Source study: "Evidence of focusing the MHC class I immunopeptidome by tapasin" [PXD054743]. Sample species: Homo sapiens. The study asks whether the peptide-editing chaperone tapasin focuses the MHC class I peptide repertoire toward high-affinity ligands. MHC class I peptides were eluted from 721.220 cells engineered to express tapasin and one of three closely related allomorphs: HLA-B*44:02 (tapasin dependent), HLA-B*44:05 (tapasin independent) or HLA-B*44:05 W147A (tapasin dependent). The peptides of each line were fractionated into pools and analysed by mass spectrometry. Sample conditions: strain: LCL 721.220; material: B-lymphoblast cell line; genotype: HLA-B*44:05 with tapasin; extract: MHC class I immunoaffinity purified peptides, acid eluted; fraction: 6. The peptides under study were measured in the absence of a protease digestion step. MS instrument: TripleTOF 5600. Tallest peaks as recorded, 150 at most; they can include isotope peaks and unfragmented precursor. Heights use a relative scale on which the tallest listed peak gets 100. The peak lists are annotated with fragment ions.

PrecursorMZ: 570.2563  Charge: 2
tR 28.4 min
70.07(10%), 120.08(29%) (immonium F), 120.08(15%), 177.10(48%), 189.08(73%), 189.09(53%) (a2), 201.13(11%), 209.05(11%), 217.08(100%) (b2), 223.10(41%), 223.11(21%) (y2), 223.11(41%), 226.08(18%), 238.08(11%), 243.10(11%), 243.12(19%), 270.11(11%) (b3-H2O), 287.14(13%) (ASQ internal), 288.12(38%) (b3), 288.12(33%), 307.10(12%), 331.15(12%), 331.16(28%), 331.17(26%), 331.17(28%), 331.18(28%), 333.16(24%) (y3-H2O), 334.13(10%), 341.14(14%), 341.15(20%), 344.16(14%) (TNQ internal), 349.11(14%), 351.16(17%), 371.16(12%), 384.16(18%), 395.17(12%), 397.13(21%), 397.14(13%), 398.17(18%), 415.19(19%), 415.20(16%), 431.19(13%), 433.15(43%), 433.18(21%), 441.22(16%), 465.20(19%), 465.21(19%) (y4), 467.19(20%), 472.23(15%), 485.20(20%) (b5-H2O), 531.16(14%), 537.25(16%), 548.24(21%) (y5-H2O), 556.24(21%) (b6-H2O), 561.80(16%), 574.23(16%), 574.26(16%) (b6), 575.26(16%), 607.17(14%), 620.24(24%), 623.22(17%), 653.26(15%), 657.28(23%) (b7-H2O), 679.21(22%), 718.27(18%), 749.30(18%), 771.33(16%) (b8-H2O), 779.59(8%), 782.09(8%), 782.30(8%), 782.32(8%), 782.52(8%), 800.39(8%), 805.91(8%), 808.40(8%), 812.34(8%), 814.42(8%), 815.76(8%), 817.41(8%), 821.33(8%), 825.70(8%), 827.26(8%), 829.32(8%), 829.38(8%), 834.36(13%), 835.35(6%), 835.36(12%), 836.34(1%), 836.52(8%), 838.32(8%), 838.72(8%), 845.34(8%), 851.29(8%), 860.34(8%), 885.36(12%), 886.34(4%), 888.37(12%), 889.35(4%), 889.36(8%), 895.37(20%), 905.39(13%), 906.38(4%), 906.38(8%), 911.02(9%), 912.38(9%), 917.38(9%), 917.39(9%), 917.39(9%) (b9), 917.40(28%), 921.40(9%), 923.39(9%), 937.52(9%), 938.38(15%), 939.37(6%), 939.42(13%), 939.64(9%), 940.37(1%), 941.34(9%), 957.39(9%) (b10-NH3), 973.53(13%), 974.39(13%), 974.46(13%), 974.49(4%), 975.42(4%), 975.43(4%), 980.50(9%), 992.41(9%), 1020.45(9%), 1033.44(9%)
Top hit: SEASQATNQGF - 99%
Monoisotopic mass: 1138.4891 Da
Explained intensity: 23%
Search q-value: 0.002
Source protein: Transcription factor COE1 (EBF1, Q9UH73)
Location: 448-458
Residues whose order the peaks leave open: S1-E2, S4-A6, N8-Q9, G10-F11